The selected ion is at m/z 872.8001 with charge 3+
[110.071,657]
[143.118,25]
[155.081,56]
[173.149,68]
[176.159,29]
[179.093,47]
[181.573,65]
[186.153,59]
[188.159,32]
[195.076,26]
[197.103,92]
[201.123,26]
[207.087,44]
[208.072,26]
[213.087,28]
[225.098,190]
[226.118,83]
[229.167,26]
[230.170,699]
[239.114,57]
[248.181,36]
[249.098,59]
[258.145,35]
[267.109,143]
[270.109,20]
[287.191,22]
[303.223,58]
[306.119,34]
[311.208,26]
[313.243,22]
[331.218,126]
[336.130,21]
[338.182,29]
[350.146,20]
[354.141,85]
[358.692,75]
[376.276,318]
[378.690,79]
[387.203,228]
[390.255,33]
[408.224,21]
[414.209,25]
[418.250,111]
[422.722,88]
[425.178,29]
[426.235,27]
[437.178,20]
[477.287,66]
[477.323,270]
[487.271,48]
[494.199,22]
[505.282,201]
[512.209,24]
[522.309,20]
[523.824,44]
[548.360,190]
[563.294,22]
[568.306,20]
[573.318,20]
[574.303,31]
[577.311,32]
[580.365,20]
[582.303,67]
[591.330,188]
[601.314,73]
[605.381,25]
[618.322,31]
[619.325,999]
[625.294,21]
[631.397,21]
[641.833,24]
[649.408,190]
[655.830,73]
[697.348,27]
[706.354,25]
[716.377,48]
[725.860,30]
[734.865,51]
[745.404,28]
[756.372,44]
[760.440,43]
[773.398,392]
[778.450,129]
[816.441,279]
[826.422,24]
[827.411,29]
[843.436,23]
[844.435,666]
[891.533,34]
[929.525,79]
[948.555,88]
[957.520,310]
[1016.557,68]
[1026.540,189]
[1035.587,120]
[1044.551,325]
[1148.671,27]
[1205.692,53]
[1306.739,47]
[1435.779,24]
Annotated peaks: 619.325 (b4), 230.170 (tag ion), 844.435 (b7), 110.071 (H immonium), 773.398 (b6), 1044.551 (b9), 376.276 (y1), 957.520 (b8), 816.441 (a7), 477.323 (y2), 505.282 (b3), 548.360 (y3), 225.098 (internal SH), 649.408 (y4), 1026.540 (b9-H2O), 591.330 (a4), 267.109 (internal HE), 778.450 (y5), 331.218 (b1), 1035.587 (y8), 418.250 (b2), 197.103 (internal SH-CO), 948.555 (y7), 354.141 (internal SHE), 226.118 (internal PGA), 929.525 (a8), 601.314 (b4-H2O), 655.830 (b11(2+)), 1016.557 (a9), 582.303 (b10-H2O(2+)), 477.287 (a3), 249.098 (internal HE-H2O), 303.223 (a1), 239.114 (internal HE-CO), 155.081 (internal PG), 1205.692 (y10), 734.865 (b13(2+)), 487.271 (b3-H2O), 716.377 (b5), 1306.739 (y11), 756.372 (b6-NH3), 207.087 (internal SH-H2O), 760.440 (y5-H2O), 258.145 (internal GLS), 891.533 (y6), 390.255 (a2), 725.860 (b13-H2O(2+)), 827.411 (b7-NH3), 338.182 (internal LSH), 425.178 (internal HETG), 745.404 (a6), 697.348 (b12-H2O(2+)), 426.235 (internal PGALS), 1148.671 (y9), 201.123 (internal LS), 706.354 (b12(2+)), 1435.779 (y12), 826.422 (b7-H2O), 563.294 (internal PGALSH), 336.130 (internal SHE-H2O), 631.397 (y4-H2O)
Match: (+229.16)-TSSNPGALSHETGLSGLETATK(+229.16), 99%
Modifications: a TMT 6/10/11-plex tag on the N-terminus and a TMT 6/10/11-plex tag on K22
Elemental formula: C105[13C]8H188N28[15N]2O40
Precursor error: -0.9 ppm
Intensity explained: 85%
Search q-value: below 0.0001
Species: Mus musculus
Neutral mass: 2615.378 Da

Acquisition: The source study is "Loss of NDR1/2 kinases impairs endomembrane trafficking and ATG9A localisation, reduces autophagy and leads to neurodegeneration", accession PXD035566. Sample: Mus musculus. The sample: strain: C57BL/6J background; material: hippocampus; time: postnatal day 20; extract: total proteome (phospho-enrichment flow-through), high-pH reversed-phase fraction; tmt mix: 5 control and 5 Ndr1/2 double knockout hippocampi; fraction: high-pH fraction 4. The protease here was trypsin. MS instrument: Orbitrap Eclipse | fragmentation: HCD.